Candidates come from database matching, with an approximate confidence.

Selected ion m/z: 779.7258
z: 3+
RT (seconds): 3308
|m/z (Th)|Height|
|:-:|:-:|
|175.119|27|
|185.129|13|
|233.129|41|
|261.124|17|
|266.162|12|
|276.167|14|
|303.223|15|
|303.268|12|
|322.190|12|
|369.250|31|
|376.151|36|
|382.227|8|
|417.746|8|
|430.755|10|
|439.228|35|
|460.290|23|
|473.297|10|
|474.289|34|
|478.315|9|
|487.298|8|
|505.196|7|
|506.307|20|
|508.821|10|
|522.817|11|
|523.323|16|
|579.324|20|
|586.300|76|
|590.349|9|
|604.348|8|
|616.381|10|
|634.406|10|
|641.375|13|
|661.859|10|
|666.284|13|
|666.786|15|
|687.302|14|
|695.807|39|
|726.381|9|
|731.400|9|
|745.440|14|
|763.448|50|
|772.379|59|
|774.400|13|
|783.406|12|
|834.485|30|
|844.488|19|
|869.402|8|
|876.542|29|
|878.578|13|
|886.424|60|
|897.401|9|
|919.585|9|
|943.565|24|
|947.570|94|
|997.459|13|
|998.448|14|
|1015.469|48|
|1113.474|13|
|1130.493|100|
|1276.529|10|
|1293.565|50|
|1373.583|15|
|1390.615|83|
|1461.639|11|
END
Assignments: 175.12 y1 +R, 276.17 y2 +T, 439.23 y3 +Y, 586.30 y4 +F, 772.38 y5 +W, 886.42 y6 +N, 1015.47 y7 +E, 1130.49 y8 +D, 1293.57 y9 +Y, 1390.62 y10 +P, 695.81 y10++, 1461.64 y11 +A, 185.13 b2 +LA, 369.25 b3 +K(+56.03), 506.31 b4 +H, 634.41 b5 +K, 763.45 b6 +E, 382.23 b6++, 876.54 b7 +L, 947.57 b8 +A, 474.29 b8++, 522.82 b9++ +P, 604.35 b10++ +Y, 661.86 b11++ +D, 726.38 b12++ +E, 783.41 b13++ +N, 869.40 y6-NH3, 997.46 y7-H2O, 998.45 y7-NH3, 1113.47 y8-NH3, 1276.53 y9-NH3, 1373.58 y10-NH3, 687.30 y10-NH3++, 745.44 b6-H2O, 774.40 b13-H2O++, 478.32 a4, 233.13 internal PY-CO, 261.12 internal PY, 266.16 internal HK, 322.19 internal K(+56.03)H, 376.15 internal PYD, 505.20 internal PYDE, 579.32 internal K(+56.03)HKE
Shortlist:
1) LAK(+56.03)HKELAPYDENWFYTR (85%)
Modified residues: propionylation on K3; Intensity explained: 81%; Bonds covered: 16 of 17; Source protein: Small ribosomal subunit protein eS19 (RPS19, P39019); Location: 39-56; Taxon: Homo sapiens; Order taken from the database: L1-A2

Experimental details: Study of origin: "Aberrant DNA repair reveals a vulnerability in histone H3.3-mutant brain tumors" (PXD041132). The sample was sourced from Homo sapiens. Sample details: strain: U2OS; material: cells (histone gel bands from total extract). The protein sample was treated with trypsin for digestion. MS/MS on Q Exactive HF, fragmentation by HCD.